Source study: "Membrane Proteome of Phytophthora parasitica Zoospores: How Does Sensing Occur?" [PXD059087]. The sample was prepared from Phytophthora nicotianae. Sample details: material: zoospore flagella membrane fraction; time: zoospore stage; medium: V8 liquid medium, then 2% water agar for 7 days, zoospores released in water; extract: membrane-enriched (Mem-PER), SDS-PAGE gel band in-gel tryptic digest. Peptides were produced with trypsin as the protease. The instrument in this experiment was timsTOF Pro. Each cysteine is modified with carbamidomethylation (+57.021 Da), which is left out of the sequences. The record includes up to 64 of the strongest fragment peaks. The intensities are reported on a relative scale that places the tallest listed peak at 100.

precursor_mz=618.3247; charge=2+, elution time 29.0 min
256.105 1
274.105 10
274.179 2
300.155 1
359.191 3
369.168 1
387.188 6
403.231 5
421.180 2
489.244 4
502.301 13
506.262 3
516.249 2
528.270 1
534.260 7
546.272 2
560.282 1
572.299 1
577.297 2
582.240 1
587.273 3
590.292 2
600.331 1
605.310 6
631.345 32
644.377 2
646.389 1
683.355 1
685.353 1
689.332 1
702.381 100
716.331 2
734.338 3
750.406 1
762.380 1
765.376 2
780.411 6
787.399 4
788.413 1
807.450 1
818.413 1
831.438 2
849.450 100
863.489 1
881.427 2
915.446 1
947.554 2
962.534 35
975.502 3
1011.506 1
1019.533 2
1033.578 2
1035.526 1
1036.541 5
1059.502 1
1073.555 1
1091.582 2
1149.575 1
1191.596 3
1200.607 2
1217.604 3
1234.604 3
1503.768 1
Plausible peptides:
#1 SGELFAEVEVR (0.99)
Formula: C54H86N14O19
Error: +12.5 ppm
Intensity explained: 78%
Bond coverage: 7 of 10
Residues whose order the peaks leave open: S1-G2, E9-R11
Interpreted peaks: y(3) (403.23), y(4) (502.30), y(5) (631.35), y(6) (702.38), y(7) (849.45), y(8) (962.53), y(9) (1091.58), b(3) (274.11), b(4) (387.19), b(5) (534.26), b(7) (734.34), y(6)-NH3 (685.35), y(7)-H2O (831.44), b(5)-H2O (516.25), b(7)-H2O (716.33), a(4) (359.19), a(5) (506.26), internal GEL (300.16)